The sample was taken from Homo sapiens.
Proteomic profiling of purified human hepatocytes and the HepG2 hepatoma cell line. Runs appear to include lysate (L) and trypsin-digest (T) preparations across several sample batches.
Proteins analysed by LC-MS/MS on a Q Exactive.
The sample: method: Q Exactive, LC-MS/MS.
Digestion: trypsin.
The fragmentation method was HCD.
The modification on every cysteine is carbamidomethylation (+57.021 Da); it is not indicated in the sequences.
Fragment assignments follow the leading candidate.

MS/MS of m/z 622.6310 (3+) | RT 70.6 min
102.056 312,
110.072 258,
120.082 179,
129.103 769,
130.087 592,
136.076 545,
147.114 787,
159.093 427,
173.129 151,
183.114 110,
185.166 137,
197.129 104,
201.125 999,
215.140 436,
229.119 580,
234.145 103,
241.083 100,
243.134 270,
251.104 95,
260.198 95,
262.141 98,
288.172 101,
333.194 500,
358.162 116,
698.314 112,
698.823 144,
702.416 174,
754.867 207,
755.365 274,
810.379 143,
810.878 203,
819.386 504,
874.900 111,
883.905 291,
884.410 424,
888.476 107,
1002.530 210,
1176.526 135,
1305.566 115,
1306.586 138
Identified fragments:
- 147.114: y1 +K
- 333.194: y2 +W
- 754.867: y11++
- 819.386: y12++ +E
- 883.905: y13++ +E
- 229.119: b2 +VE
- 358.162: b3 +E
- 129.103: y1-H2O
- 130.087: y1-NH3
- 810.379: y12-H2O++
- 810.878: y12-NH3++
- 874.900: y13-H2O++
- 201.125: a2
- 215.140: internal-EL-CO
- 243.134: internal-EL
- 102.056: imm E
- 136.076: imm Y
- 159.093: imm W
- 755.365: y11++ isotope
- 884.410: y13++ isotope
Best hit: VEELENERNQYEWK, probability 90%
Mods: none; Monoisotopic mass: 1864.8592 Da; Explained intensity: 76%; Protein match: Liprin-beta-2 (PPFIBP2, Q8ND30); Species: Homo sapiens; Measured neutral mass: 1864.871 Da; Order not fixed by the main ion series: L4-E12